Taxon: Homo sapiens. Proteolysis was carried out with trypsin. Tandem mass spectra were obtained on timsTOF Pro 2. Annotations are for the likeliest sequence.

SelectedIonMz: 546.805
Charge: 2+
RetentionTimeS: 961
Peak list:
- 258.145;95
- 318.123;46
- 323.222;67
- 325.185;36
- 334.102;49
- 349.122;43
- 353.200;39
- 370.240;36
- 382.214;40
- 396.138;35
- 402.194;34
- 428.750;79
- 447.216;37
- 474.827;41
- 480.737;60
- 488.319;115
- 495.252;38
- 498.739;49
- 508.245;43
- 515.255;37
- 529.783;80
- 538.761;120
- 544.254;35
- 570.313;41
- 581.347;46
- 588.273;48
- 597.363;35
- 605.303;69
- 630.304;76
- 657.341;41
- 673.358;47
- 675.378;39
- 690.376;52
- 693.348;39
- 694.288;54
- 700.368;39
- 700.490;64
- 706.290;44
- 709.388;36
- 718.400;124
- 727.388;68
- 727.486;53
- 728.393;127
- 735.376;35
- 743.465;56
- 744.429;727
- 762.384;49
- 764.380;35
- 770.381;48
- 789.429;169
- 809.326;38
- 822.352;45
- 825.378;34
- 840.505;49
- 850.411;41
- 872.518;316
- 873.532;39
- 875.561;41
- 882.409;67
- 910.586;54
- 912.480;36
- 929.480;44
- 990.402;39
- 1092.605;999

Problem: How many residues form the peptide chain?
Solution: Number of residues: 9.

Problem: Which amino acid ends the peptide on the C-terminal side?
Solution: It is lysine (K).

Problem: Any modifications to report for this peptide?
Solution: No modification to report.

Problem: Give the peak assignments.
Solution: 744.429 [y6], 872.518 [y7 +K], 605.303 [b5], 718.400 [b6 +L], 258.145 [y2-18], 727.388 [y6-17], 588.273 [b5-17], 700.368 [b6-18], 929.480 [b8-17], 1092.605 [precursor]

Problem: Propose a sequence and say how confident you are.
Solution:
- GYKQQLVEK [99%]

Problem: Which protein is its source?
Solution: Cell division cycle and apoptosis regulator protein 1 (CCAR1, Q8IX12), residues 592 to 600.